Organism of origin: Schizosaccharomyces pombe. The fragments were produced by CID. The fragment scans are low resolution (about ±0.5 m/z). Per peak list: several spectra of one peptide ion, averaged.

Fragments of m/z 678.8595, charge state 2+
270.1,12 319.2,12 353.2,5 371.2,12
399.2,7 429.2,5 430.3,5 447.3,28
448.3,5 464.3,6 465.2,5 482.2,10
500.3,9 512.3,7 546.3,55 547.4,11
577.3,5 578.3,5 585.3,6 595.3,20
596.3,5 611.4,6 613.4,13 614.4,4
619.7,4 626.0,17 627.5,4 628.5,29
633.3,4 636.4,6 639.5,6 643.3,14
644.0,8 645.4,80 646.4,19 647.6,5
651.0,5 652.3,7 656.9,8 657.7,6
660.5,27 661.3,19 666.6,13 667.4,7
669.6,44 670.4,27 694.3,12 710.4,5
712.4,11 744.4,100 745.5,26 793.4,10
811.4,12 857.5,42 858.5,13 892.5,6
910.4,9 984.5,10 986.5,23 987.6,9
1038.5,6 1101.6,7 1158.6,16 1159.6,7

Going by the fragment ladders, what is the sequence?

Charge 2+ and m/z 678.8595 put the neutral mass of the precursor at 1355.704 Da.

Take water plus a proton (19.018) as the start and read the y series from the C-terminus:
y? 319.2: +300.2 = a gap (could be H + Y, or N + W, in either order)
y? 447.3: +128.1 = K/Q
y? 546.3: +99.0 = V
y? 645.4: +99.1 = V
y? 744.4: +99.0 = V
y? 857.5: +113.1 = L/I
y? 986.5: +129.0 = E
y? 1101.6: +115.1 = D
y? 1158.6: +57.0 = G
Gap between the last y ion and the whole peptide (MH+): 198.1 = a gap (could be P + T, or V + V, in either order)

Here is the b series, read from the N-terminus and starting from a proton (1.007):
b? 371.2: +370.2 = residues left unassigned
b? 500.3: +129.1 = E
b? 613.4: +113.1 = L/I
b? 712.4: +99.0 = V
b? 811.4: +99.0 = V
b? 910.4: +99.0 = V
b? 1038.5: +128.1 = K/Q
Difference between MH+ less water and the last b ion: 300.2 = a gap (could be H + Y, or N + W, in either order)

Result: (198.1 Da)GDELVVV(K/Q)(300.2 Da), incomplete where a mass is shown. Any L could be I.

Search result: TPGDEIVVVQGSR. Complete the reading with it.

198.1 = TP (calculated 198.100)
300.2 = GSR (calculated 300.155)
Peptide mass: 1355.704 Da (calculated).

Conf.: firm, 99%
Peak annotations: y3 (319.2); b4-H2O (353.2); b4 (371.2); y4 (447.3); y4 M+1 (448.3); b5-H2O (482.2); b5 (500.3); y5 (546.3); y5 M+1 (547.4); a6 (585.3); b6-H2O (595.3); b6 (613.4); b6 M+1 (614.4); y6-H2O (627.5); y12++ (628.5); y6 (645.4); y6 M+1 (646.4); p-H2O++ (669.6); b7-H2O (694.3); b7 (712.4); y7 (744.4); y7 M+1 (745.5); b8-H2O (793.4); b8 (811.4); y8 (857.5); y8 M+1 (858.5); b9-H2O (892.5); b9 (910.4); y9 (986.5); y9 M+1 (987.6); b10 (1038.5); y10 (1101.6); y11 (1158.6); y11 M+1 (1159.6)